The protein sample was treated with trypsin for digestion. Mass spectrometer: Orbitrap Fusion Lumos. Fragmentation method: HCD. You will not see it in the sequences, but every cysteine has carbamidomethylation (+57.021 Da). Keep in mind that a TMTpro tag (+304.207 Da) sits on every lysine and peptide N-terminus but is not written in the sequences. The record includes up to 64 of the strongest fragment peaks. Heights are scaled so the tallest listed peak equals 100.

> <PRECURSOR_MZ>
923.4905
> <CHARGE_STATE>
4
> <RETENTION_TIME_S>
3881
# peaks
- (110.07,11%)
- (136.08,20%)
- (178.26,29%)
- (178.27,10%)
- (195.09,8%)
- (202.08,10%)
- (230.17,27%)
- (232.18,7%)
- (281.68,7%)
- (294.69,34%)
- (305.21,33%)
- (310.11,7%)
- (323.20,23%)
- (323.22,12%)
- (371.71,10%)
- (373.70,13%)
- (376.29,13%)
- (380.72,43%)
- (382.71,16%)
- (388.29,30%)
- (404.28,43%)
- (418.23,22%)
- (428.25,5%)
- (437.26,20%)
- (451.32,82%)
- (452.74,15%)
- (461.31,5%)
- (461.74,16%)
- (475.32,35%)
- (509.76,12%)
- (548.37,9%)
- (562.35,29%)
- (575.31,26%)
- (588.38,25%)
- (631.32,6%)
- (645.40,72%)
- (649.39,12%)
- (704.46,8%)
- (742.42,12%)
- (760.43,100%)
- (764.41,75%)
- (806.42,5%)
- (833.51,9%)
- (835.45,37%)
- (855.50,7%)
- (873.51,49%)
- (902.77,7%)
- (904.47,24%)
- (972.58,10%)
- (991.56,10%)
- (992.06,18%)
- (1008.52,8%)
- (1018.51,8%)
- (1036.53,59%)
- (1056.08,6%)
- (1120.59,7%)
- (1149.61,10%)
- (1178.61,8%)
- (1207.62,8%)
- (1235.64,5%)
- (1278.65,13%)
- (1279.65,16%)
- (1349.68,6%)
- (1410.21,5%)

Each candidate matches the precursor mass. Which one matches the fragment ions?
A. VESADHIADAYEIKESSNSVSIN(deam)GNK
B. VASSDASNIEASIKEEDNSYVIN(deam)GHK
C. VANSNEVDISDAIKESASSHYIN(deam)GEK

B = VASSDASNIEASIKEEDNSYVIN(deam)GHK. Matched ions (b and y): 3 for A, 22 for B and 4 for C.

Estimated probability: 0.99
Ion assignments: 110.07: imm. H; 136.08: imm. Y; 195.09: internal-GH; 202.08: internal-SN; 294.69: y2++; 305.21: whole tag; 310.11: internal-N(deam)GH; 323.20: y3++; 376.29: a1+; 380.72: y4++; 404.28: b1+; 437.26: y5++; 451.32: y1+; 475.32: b2+; 562.35: b3+; 588.38: y2+; 645.40: y3+; 649.39: b4+; 704.46: internal-ASIK; 742.42: y4-H2O+; 760.43: y4+; 764.41: b5+; 806.42: internal-KEED; 835.45: b6+; 873.51: y5+; 904.47: b7-H2O+; 972.58: y6+; 991.56: b14++; 992.06: b14++ iso1; 1008.52: a8+; 1018.51: b8-H2O+; 1036.53: b8+; 1056.08: b15++; 1149.61: b9+; 1278.65: b10+; 1279.65: b10+ iso1; 1349.68: b11+